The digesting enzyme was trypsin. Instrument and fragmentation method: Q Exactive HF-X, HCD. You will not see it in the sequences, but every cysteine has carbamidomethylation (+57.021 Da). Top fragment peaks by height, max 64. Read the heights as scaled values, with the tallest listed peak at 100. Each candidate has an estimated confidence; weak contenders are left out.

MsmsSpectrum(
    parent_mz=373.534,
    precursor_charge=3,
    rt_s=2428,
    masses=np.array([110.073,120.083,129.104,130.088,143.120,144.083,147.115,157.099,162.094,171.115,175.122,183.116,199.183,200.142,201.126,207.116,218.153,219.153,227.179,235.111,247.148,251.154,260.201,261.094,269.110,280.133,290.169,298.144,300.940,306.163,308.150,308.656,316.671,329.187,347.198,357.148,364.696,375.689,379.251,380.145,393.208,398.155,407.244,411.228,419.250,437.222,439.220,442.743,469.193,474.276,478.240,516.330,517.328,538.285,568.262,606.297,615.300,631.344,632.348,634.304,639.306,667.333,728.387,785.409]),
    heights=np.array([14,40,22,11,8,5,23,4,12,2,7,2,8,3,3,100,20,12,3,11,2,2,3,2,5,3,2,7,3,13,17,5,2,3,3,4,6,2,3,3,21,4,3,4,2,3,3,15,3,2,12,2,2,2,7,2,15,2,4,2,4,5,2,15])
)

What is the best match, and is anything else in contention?
SFVGLHMEAK
Estimated probability: 0.99

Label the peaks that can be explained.
immonium H (110.07), immonium F (120.08), y1-H2O (129.10), y1-NH3 (130.09), internal-GL-CO (143.12), y1 (147.12), internal-VG (157.10), internal-GL (171.12), y2-H2O (200.14), y2-NH3 (201.13), a2 (207.12), y2 (218.15), internal-FV-CO (219.15), b2 (235.11), internal-FV (247.15), internal-LH (251.15), internal-ME (261.09), internal-HM (269.11), y3-H2O (329.19), y3 (347.20), y6 2+ (364.70), internal-HME-H2O (380.15), y7 2+ (393.21), internal-HME (398.16), internal-VGLH (407.24), internal-GLHM (439.22), y8 2+ (442.74), internal-HMEA (469.19), y4 (478.24), y5 (615.30), y6 (728.39), y7 (785.41)

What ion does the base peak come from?
mz=207.116; ion=a2; description=the first 2 residues (SF), charge 1+, minus CO

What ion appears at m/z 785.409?
m/z 785.409 is assigned as y7, that is, the last 7 residues (GLHMEAK), charge 1+.

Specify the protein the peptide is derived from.
DeoR/GlpR transcriptional regulator (iolR, A0A1D2KT05, Brochothrix thermosphacta), residues 149 to 158.